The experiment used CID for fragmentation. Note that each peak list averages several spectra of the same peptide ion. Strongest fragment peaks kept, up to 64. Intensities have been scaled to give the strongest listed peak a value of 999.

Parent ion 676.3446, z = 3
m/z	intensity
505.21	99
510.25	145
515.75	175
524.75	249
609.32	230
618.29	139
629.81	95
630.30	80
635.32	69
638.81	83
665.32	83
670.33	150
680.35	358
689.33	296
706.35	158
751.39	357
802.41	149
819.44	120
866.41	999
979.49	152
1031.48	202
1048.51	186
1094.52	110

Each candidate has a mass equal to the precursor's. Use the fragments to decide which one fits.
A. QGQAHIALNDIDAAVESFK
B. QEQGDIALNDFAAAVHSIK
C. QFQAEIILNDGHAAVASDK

The peptide is QGQAHIALNDIDAAVESFK (A).

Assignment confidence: firm
Fragment matches: y8 (866.41); y6 (680.35); y7 (751.39); b7-NH3 (689.33); b10++ (524.75); y5 (609.32); b10-NH3 (1031.48); b10 (1048.51); b10-H2O++ (515.75); b7 (706.35); y9 (979.49); prec-H2O+++ (670.33); b8-NH3 (802.41); y4 (510.25); b6-NH3 (618.29); b8 (819.44); y10 (1094.52); b5-NH3 (505.21); b12-H2O++ (629.81); b12++ (638.81); b13-H2O++ (665.32); b12-NH3++ (630.30); b6 (635.32)